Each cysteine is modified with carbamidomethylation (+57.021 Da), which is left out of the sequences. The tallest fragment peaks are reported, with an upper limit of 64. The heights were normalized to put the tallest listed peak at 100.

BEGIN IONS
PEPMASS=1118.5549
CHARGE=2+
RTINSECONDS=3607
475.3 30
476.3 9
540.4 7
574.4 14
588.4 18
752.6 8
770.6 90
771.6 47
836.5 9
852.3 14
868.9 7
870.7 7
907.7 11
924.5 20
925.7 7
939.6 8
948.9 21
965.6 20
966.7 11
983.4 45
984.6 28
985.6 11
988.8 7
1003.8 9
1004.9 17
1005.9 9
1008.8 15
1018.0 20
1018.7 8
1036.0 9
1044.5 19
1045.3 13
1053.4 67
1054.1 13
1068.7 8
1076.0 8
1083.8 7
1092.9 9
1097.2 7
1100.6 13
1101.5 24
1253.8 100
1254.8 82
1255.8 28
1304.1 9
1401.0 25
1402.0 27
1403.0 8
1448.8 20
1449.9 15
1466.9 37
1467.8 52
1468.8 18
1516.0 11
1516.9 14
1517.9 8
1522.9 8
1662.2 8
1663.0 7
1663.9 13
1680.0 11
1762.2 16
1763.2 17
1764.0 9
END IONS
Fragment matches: 475.3 y5, 574.4 y6 +V, 770.6 y8 +PV, 1253.8 y13, 1401.0 y14 +F, 1516.0 y15 +D, 1004.9 y19^2, 836.5 b7, 983.4 b8 +F, 1466.9 b13, 1053.4 b20^2, 752.6 y8-H2O, 540.4 b5-H2O, 965.6 b8-H2O, 1448.8 b13-H2O, 476.3 y5 13C, 771.6 y8 13C, 966.7 b8-H2O 13C, 1254.8 y13 13C, 1402.0 y14 13C, 1449.9 b13-H2O 13C
Matches:
#1 DLLSEYDFPGDDVPVVKGSAL, 99%
Modified residues: none; Monoisotopic mass: 2235.0947 Da; Precursor mass error: +0.2 ppm; Explained intensity: 55%; Bond coverage: 8 of 20; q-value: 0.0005; Precursor neutral mass: 2235.095 Da; Residues the ladder does not order: D1-L2, L3-Y6, P9-V13, P14-V15, K17-A20

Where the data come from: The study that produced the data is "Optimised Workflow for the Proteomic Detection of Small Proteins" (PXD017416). The sample under study is from Bacillus subtilis subsp. subtilis str. 168. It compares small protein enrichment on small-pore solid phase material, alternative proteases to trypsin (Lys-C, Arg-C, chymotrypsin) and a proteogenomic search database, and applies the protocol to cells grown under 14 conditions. Sample details: strain: 168 trp+; material: cells (intracellular proteins); extract: Arg-C digest; method: LTQ Orbitrap Elite, CID. The proteins had been digested by trypsin. The experiment used CID for fragmentation. Low-resolution MS/MS; allow 0.5 m/z on fragment masses.